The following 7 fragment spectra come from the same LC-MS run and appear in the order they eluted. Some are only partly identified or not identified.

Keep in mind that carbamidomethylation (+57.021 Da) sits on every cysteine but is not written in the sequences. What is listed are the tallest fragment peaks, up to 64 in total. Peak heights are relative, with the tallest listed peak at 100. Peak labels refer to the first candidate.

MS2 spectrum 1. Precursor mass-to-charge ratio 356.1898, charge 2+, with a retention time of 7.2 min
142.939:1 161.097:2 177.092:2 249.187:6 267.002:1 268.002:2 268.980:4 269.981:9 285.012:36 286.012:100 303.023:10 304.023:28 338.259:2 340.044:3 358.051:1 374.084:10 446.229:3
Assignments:
y4: 446.229
Candidate: PPAPSDK - 50% / none of these - 50%

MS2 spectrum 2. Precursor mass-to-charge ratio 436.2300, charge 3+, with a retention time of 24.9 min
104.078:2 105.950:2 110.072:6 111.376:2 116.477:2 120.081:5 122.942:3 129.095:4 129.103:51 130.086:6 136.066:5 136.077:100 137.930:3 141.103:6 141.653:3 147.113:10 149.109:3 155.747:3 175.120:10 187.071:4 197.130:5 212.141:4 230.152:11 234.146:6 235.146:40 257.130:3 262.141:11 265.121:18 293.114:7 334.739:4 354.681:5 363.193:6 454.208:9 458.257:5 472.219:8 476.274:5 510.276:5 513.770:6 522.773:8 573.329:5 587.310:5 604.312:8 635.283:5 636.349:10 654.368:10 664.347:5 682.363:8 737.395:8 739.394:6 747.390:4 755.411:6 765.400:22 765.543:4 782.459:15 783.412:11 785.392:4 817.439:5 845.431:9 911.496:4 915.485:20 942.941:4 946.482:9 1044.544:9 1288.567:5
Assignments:
immonium Y: 136.077
a2: 235.146
y2: 262.141
y3: 363.193
y8^2: 458.257
internal EGER: 472.219
y4: 476.274
y9-H2O^2: 513.770
y9^2: 522.773
y5: 573.329
b10^2: 587.310
y10^2: 604.312
y8: 915.485
y9: 1044.544
Candidate: VYEGERPLTKD - 99%
Modified residues: none; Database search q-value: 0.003

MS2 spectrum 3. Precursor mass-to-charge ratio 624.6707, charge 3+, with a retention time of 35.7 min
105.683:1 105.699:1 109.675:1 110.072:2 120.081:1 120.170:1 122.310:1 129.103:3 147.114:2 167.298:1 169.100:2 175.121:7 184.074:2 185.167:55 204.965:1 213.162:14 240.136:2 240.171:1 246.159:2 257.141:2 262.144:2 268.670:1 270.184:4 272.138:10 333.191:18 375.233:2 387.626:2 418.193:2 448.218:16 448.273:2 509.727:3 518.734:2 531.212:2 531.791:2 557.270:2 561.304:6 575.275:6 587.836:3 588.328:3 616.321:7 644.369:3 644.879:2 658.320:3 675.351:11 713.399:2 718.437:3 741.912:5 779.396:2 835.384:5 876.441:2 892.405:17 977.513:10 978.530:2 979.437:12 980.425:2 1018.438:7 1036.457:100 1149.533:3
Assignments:
y1: 175.121
internal VI-CO: 185.167
internal VI: 213.162
a3: 240.171
y2: 246.159
internal VIG: 270.184
y3: 333.191
y7^2: 418.193
y4: 448.218
y10-H2O^2: 509.727
y10^2: 518.734
y5: 561.304
y11^2: 575.275
y6-NH3: 658.320
y6: 675.351
y7: 835.384
y8: 892.405
y9: 979.437
y10-H2O: 1018.438
y10: 1036.457
y11: 1149.533
Candidate: GLPVTRVIGSGCNLDSAR - 99%
Modified residues: only the fixed ones; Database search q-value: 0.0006

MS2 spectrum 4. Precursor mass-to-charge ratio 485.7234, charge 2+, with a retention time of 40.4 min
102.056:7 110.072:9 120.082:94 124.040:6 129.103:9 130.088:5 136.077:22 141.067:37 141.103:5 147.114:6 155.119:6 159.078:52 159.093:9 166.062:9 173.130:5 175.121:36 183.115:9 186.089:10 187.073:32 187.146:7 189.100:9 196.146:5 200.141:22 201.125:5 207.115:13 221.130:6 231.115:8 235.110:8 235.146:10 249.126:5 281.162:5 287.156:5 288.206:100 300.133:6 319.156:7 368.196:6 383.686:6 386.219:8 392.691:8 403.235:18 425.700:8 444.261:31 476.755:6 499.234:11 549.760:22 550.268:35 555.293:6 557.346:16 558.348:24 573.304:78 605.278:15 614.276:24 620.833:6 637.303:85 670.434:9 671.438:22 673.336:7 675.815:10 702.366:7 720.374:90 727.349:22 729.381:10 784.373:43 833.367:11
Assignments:
immonium E: 102.056
immonium F: 120.082
a2: 159.078
y1: 175.121
b2: 187.073
internal FS-CO: 207.115
internal FS: 235.110
y5-CH4SO^2: 287.156
y2: 288.206
y5^2: 319.156
y6-H2O^2: 383.686
y6^2: 392.691
y3: 403.235
y4: 550.268
y5-CH4SO: 573.304
y5: 637.303
y6-CH4SO: 720.374
y6: 784.373
Candidate: GEFSM[Oxidation]DLR - 99%
Modified residues: oxidation on M5; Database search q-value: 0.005

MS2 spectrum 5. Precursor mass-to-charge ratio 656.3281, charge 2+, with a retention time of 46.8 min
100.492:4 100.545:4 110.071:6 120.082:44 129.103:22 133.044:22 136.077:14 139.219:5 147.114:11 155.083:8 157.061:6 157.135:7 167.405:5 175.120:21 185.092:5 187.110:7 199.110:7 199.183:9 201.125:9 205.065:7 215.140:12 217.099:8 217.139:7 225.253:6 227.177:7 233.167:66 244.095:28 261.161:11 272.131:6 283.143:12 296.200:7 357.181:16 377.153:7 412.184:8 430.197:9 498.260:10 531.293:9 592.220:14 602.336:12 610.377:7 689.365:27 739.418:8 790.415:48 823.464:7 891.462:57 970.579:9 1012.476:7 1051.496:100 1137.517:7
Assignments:
immonium F: 120.082
immonium C(cam): 133.044
y1: 175.120
a2: 233.167
internal QN[Deamidated]: 244.095
b2: 261.161
internal IQN[Deamidated]: 357.181
y4: 531.293
y5: 602.336
y6: 689.365
y7: 790.415
y8: 891.462
y9: 1051.496
Candidate: FICTTSAIQN[Deamidated]R - 60% / FICTTSAIQ[Deamidated]NR - 40%
Same sequence; the site is what is uncertain.

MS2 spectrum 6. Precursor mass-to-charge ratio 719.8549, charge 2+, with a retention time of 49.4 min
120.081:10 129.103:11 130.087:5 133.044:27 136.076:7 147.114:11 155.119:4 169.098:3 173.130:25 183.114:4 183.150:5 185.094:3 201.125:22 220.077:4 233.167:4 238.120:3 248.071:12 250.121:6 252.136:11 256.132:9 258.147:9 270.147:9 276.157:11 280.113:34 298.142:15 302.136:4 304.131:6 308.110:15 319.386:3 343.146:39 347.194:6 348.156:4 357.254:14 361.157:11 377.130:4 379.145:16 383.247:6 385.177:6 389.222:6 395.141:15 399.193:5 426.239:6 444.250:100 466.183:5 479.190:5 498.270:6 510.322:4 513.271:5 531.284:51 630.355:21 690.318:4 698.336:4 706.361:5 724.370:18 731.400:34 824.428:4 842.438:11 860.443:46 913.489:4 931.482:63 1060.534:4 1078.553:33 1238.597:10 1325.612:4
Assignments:
immonium F: 120.081
y1-H2O: 129.103
y1-NH3: 130.087
immonium C(cam): 133.044
y1: 147.114
internal PA: 169.098
a2: 173.130
b2-H2O: 183.114
internal SP: 185.094
b2: 201.125
internal SC-CO: 220.077
internal SPA-H2O: 238.120
internal SC: 248.071
internal SPA: 256.132
y2-H2O: 258.147
y2: 276.157
internal CF-CO: 280.113
internal PAE: 298.142
internal AQ[Deamidated]T: 302.136
internal CF: 308.110
b3-H2O: 343.146
y3: 347.194
internal FAQ[Deamidated]: 348.156
b3: 361.157
internal SCF-H2O: 377.130
internal CFA: 379.145
internal SPAE: 385.177
internal SCF: 395.141
y4-H2O: 426.239
y4: 444.250
internal SCFA: 466.183
y5-H2O: 513.271
y5: 531.284
y6: 630.355
y7: 731.400
y8-H2O: 842.438
y8: 860.443
y9: 931.482
y10-H2O: 1060.534
y10: 1078.553
y11: 1238.597
y12: 1325.612
Candidate: LSCFAQ[Deamidated]TVSPAEK - 99%
Modified residues: deamidation on Q6; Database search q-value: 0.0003

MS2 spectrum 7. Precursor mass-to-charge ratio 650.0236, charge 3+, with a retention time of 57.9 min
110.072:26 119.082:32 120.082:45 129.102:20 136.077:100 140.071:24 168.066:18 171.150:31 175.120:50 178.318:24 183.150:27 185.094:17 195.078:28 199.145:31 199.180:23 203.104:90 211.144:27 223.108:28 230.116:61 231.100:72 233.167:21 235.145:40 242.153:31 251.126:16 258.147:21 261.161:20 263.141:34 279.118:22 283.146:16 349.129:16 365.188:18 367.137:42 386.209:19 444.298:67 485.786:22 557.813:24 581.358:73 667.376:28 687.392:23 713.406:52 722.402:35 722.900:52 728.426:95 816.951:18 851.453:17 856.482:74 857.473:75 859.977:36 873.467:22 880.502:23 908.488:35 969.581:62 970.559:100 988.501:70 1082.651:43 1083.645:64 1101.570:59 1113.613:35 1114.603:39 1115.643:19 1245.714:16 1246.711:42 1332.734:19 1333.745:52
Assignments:
immonium H: 110.072
immonium F: 120.082
immonium Y: 136.077
y1: 175.120
b2: 230.116
internal SGL: 258.147
internal QSGL: 386.209
y4: 444.298
y8^2: 485.786
y5: 581.358
y11^2: 667.376
y12-H2O^2: 722.402
y12-H2O^2 iso1: 722.900
y6: 728.426
y7: 857.473
y15^2: 859.977
y8: 970.559
y9: 1083.645
y10: 1246.711
y11: 1333.745
Candidate: TQSGLQSYLLQ[Deamidated]FHGLVR - 98%
Modified residues: deamidation on Q11; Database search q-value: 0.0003

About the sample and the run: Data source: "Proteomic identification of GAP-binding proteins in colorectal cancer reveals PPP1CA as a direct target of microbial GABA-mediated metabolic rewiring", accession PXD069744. The sample derives from Homo sapiens. Conditions of this sample: strain: RKO; material: cell lysate; health: colorectal cancer; treatment: vehicle (DMSO). Proteins were digested with trypsin. The instrument in this experiment was Orbitrap Fusion Lumos; ions were fragmented by HCD.